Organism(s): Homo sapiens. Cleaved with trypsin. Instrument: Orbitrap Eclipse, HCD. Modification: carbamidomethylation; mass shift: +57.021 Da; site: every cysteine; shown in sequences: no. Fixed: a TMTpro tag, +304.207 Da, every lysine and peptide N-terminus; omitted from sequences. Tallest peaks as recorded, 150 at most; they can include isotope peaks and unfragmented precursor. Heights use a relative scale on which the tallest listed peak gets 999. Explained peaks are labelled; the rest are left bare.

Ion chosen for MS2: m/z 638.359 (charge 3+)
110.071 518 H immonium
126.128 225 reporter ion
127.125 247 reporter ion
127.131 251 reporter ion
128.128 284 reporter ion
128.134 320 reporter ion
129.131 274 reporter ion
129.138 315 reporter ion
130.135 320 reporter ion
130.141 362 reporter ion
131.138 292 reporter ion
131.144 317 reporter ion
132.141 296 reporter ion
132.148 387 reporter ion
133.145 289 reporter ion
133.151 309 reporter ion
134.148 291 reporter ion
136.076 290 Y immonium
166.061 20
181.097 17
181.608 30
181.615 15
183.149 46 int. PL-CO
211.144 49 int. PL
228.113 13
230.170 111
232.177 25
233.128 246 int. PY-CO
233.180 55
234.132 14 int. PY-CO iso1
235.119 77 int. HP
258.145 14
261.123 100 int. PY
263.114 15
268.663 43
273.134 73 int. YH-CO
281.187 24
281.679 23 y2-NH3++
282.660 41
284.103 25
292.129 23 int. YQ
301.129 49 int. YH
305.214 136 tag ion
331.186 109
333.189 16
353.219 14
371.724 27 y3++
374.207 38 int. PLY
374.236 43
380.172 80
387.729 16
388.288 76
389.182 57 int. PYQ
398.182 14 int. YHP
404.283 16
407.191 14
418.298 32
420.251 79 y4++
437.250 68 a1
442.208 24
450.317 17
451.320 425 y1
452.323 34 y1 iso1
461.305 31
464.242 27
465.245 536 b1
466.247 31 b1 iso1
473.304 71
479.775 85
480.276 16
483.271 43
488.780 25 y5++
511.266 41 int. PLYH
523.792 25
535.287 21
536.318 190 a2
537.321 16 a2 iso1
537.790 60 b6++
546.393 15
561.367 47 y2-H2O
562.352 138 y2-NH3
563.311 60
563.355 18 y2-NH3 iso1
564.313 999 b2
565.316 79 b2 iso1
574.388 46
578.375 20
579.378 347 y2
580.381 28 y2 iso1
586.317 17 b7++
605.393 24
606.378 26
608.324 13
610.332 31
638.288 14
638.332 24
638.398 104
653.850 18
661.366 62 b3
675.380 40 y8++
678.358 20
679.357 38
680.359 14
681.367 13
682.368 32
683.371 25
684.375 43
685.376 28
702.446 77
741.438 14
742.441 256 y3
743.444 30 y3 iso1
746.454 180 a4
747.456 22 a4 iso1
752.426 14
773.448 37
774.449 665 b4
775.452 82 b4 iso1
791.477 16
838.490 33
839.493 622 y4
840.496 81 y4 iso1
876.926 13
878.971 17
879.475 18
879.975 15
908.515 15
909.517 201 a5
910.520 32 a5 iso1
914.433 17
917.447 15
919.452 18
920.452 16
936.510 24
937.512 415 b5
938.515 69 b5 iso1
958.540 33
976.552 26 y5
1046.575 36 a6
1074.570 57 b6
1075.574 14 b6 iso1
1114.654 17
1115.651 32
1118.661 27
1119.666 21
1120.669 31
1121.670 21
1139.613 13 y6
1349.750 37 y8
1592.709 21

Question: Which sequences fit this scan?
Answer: CVPLYHPYQK - 99%

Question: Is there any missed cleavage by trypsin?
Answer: Count: 0.

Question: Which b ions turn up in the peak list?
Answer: b1, b2, b3, b4, b5, b6 and b7.

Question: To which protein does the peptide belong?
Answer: General transcription factor 3C polypeptide 4 (GTF3C4, Q9UKN8), residues 376 to 385.

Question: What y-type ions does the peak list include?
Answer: y1, y2, y3, y4, y5, y6 and y8.